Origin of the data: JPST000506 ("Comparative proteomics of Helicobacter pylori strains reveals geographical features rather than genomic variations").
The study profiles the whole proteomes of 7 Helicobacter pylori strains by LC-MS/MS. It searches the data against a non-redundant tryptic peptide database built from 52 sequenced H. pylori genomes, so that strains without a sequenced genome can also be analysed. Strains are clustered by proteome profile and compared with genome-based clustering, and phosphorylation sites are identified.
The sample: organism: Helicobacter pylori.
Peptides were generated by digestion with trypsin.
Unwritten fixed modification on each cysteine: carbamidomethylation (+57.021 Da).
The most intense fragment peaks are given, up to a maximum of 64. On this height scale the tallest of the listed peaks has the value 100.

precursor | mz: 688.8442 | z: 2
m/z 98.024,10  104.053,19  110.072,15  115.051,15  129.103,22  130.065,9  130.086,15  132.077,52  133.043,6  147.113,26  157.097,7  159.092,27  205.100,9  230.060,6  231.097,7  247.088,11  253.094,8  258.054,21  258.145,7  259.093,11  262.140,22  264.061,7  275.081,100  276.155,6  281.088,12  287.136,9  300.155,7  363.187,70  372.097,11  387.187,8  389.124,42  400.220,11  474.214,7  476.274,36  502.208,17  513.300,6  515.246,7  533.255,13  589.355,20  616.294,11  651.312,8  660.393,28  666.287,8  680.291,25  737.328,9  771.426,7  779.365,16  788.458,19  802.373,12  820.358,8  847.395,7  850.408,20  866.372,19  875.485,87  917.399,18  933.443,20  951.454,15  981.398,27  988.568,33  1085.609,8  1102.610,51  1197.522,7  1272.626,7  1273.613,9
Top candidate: NCNLSQALITDK (99%)
Modified residues: only the fixed ones
Elemental formula: C56H97N17O21S
Calculated monoisotopic mass: 1375.6766 Da
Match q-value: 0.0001
Neutral mass: 1375.674 Da
Order not fixed by the main ion series: N1-C2
Annotated peaks: 147.113 (y1) | 262.140 (y2) | 363.187 (y3) | 476.274 (y4) | 589.355 (y5) | 660.393 (y6) | 788.458 (y7) | 875.485 (y8) | 988.568 (y9) | 1102.610 (y10) | 275.081 (b2) | 389.124 (b3) | 502.208 (b4) | 129.103 (y1-H2O) | 130.086 (y1-NH3) | 771.426 (y7-NH3) | 258.054 (b2-NH3) | 372.097 (b3-NH3) | 247.088 (a2) | 474.214 (a4) | 287.136 (int(SQA)) | 400.220 (int(LSQA)) | 133.043 (immonium C(cam))
Probable second peptide in the scan: IGEVHDGAATMDWM[+15.9949]EQEK, charge 3, m/z 688.30; its peaks: 276.155 (y2) | 300.155 (b3) | 533.255 (y4) | 651.312 (b6) | 680.291 (y5) | 779.365 (b8) | 850.408 (b9) | 866.372 (y6) | 951.454 (b10) | 981.398 (y7) | 1197.522 (b12)